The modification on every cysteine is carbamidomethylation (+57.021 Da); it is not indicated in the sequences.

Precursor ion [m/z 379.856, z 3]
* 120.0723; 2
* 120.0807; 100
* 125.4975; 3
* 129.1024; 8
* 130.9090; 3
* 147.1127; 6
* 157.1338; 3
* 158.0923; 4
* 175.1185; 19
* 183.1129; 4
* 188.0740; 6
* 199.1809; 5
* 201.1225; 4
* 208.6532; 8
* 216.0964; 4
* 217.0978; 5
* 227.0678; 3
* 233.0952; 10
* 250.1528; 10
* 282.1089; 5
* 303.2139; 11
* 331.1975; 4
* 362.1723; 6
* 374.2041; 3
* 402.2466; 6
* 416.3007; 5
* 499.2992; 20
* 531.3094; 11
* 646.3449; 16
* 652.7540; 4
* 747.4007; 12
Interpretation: FNETDDLKR - 99%
Modifications: none
Calculated mass: 1136.5462 Da
Matched intensity: 52%
Backbone bonds with an ion: 4 of 8
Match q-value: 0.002
Species: Homo sapiens
Termini: one end was not made by the enzyme
Stretches of unproven order: F1-E3, T4-D6
Assigned peaks: {"imm F": 120.0807, "y1": 175.1185, "y6": 747.4007, "y2": 303.2139, "y3 2+": 208.6532, "y3": 416.3007, "y1-NH3": 158.0923, "y6 2+": 374.2041}

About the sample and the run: This one is from Homo sapiens. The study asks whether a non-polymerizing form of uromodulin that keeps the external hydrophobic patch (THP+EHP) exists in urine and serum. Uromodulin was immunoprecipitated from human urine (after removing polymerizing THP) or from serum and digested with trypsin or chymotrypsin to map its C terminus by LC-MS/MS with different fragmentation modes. Sample conditions: material: urine; method: Orbitrap Exploris 480, FAIMS 3 compensation voltages, 180 min gradient. Enzymatic digestion was performed using trypsin. Fragmentation: HCD.